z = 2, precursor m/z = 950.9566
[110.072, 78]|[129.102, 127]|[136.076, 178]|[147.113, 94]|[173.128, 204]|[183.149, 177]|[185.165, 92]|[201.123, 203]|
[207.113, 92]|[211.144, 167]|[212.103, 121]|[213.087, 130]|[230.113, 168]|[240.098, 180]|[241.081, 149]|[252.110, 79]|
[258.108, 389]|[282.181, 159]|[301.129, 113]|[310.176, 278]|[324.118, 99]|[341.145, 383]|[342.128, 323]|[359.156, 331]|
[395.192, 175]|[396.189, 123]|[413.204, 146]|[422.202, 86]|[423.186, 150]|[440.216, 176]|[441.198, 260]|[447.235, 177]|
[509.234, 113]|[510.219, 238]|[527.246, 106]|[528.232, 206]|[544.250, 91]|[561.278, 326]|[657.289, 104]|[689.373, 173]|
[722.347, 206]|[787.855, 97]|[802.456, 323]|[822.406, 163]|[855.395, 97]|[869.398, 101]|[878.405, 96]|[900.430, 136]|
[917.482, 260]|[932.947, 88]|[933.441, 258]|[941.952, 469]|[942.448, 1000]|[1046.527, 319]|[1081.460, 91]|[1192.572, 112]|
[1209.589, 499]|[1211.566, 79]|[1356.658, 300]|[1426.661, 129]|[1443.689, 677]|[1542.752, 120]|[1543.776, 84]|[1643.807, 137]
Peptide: QETVSFYEDLKNHYK
Probability: 0.99
Chemical formula: C86H125N21O28
Calculated mass: 1899.9003 Da
Matched intensity: 77%
Bonds covered: 13 of 14
Taxon: Homo sapiens
Order not fixed by the main ion series: Q1-E2
Fragment assignments: y1 147.113, y2 310.176, y3 447.235, y4 561.278, y5 689.373, y6 802.456, y7 917.482, y8 1046.527, y9 1209.589, y10 1356.658, y11 1443.689, y11++ 722.347, y12 1542.752, y13 1643.807, y13++ 822.406, b2 258.108, b3 359.156, b7 855.395, y1-H2O 129.102, y4-NH3 544.250, y9-NH3 1192.572, y11-NH3 1426.661, b2-H2O 240.098, b2-NH3 241.081, b3-H2O 341.145, b3-NH3 342.128, b4-H2O 440.216, b4-NH3 441.198, b5-H2O 527.246, b5-NH3 528.232, b13-NH3++ 787.855, b14-NH3++ 869.398, a2 230.113, precursor-H2O++ 941.952, precursor-NH3++ 942.448, internal TV-CO 173.128, internal TV 201.123, internal NH 252.110, internal HY 301.129, immonium H 110.072, immonium Y 136.076

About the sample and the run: Material from Homo sapiens was analysed. Precursors were fragmented using HCD.